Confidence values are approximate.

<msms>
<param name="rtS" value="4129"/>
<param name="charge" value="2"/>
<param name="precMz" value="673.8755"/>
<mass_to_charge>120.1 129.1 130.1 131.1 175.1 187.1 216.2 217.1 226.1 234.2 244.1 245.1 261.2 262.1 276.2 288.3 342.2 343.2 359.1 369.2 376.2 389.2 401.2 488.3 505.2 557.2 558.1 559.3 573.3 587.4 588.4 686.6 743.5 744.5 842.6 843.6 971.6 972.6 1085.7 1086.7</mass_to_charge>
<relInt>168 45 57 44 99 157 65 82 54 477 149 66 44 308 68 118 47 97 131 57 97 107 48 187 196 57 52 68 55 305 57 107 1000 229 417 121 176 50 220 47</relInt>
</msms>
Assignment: NFNEVGVVVITR
Match confidence: 0.99
Mods: none; Molecular formula: C60H99N17O18; Precursor mass error: +0.8 ppm; Bond coverage: 9 of 11; Measured neutral mass: 1345.736 Da; Order not shown by the fragments: N1-F2
Annotated peaks: imm F at 120.1 | y1 at 175.1 | a2 at 234.2 | b2-18 at 244.1 | b2 at 262.1 | y2 at 276.2 | b3-17 at 359.1 | b3 at 376.2 | y3 at 389.2 | y4 or b4-17 at 488.3 | b4 at 505.2 | y5 at 587.4 | y5 isotope at 588.4 | y6 at 686.6 | y7 at 743.5 | y7 isotope at 744.5 | y8 at 842.6 | y8 isotope at 843.6 | y9 at 971.6 | y9 isotope at 972.6 | y10 at 1085.7 | y10 isotope at 1086.7

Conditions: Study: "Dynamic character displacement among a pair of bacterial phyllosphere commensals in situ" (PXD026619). The study covers Rhizobium sp. Leaf68 and Sphingomonas sp. Leaf257. Digestion enzyme: trypsin. How were the spectra acquired? On Orbitrap Fusion, using HCD. Fragment m/z values are accurate only to about 0.5.